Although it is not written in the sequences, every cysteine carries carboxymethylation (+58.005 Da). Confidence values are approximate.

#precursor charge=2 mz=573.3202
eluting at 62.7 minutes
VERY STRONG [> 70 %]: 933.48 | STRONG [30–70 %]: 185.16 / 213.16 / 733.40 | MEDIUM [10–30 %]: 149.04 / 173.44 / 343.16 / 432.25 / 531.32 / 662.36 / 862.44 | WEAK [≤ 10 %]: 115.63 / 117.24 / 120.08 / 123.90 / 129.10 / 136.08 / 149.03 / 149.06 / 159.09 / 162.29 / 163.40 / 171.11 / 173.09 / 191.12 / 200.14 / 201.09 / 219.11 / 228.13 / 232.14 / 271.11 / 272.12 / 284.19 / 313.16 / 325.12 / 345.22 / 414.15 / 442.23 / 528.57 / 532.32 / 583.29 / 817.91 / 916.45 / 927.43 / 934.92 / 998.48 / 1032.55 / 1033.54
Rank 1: LVAEAMVSLGR (99%)
Mods: none
Formula: C49H88N14O15S
Mass error: -1.4 ppm
Intensity explained: 73%
Bond coverage: 9 of 10
Protein: Pentraxin-related protein PTX3 (PTX3, P26022)
Observed mass: 1144.626 Da
Stretches of unproven order: G10-R11
Peak assignments:
171.11: VA internal
173.09: AE-CO internal
185.16: a(2)+
201.09: AE internal
213.16: b(2)+
232.14: y(2)+
272.12: AEA internal
284.19: b(3)+
345.22: y(3)+
432.25: y(4)+
531.32: y(5)+
662.36: y(6)+
733.40: y(7)+
862.44: y(8)+
916.45: y(9)-NH3+
933.48: y(9)+
1032.55: y(10)+

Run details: The sample was obtained from Homo sapiens. Sample conditions: strain: adipose-derived mesenchymal stromal cells; material: conditioned medium; treatment: none (resting); extract: proteins retained on 3 kDa filter. Digested with trypsin. Run on Orbitrap Fusion.